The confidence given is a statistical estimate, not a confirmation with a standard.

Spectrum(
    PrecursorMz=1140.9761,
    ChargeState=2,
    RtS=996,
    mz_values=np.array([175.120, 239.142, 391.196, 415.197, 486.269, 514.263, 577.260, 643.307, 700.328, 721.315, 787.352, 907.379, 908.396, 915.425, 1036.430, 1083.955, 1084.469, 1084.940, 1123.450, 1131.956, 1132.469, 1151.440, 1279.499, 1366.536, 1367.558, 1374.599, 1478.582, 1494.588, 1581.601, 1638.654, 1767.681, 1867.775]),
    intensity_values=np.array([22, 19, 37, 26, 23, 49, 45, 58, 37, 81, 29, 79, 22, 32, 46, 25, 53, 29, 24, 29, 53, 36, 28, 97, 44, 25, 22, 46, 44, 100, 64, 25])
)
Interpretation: K(gg)GDVEGSQSQDEGEGSGESER
Estimated confidence: 98%
Mass error: +0.1 ppm
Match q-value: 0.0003
From protein: Structural maintenance of chromosomes protein 3 (SMC3, Q9UQE7)
Protein positions: 1059-1079
Organism: Homo sapiens
Peak identities: y1 at 175.120 | y3 at 391.196 | b3 at 415.197 | a4 at 486.269 | b4 at 514.263 | y5 at 577.260 | b5 at 643.307 | b6 at 700.328 | y7 at 721.315 | b7 at 787.352 | y9 at 907.379 | b8 at 915.425 | y10 at 1036.430 | precursor-H2O^2+ at 1131.956 | precursor-NH3^2+ at 1132.469 | y11 at 1151.440 | y12 at 1279.499 | y13 at 1366.536 | b12 at 1374.599 | y14 at 1494.588 | y15 at 1581.601 | y16 at 1638.654 | y17 at 1767.681

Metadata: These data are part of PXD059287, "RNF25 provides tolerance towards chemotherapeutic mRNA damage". The sample material stems from Homo sapiens. Conditions of this sample: strain: HAP1; material: cells; dose: 5 µM; time: 4 hours; extract: diGly (ubiquitin remnant) peptide enrichment. Digest: trypsin. These are HCD spectra acquired on Q Exactive Plus.